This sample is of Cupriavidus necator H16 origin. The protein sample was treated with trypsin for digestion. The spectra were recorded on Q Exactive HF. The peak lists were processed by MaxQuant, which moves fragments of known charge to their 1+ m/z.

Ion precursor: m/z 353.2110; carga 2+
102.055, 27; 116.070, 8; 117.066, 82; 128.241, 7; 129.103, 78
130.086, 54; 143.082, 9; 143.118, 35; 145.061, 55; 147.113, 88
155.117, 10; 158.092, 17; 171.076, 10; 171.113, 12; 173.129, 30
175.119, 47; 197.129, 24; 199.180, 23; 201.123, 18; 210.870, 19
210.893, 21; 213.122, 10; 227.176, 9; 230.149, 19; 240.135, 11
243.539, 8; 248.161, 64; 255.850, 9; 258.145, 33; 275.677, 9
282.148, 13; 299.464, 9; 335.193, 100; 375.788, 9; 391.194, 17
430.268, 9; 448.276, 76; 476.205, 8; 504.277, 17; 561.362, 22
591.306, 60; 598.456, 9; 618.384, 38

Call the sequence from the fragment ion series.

A neutral mass of 704.407 Da follows from the precursor at m/z 353.2110 with charge 2+.

y series read C-terminus first; origin at water plus a proton (19.018):
y1 147.113: +128.095 = K
y2 248.161: +101.048 = T
y3 335.193: +87.032 = S
y4 448.276: +113.083 = L/I
y5 561.362: +113.086 = L/I
y6 618.384: +57.022 = G
Intact peptide (MH+) less the final y ion: 87.03 = S

Stepping through the b ions from the N-terminus, beginning from a proton (1.007):
b2 145.061: +144.054 = a gap, perhaps G + S
b3 258.145: +113.084 = L/I

SGLLSTK, calculated mass 704.407 Da, is the peptide that was matched. The ladders do not distinguish L from I.

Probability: 99%
Fragment assignments:
y1	147.11
y2	248.16
y3	335.19
y4	448.28
y5	561.36
y6	618.38
b2	145.06
b3	258.15
y1-H2O	129.10
y1-NH3	130.09
y4-H2O	430.27
b3-H2O	240.14
a2	117.07
a3	230.15
int GL-CO	143.12
int GL	171.11
int LS-CO	173.13
int LL-CO	199.18
int LS	201.12
int LL	227.18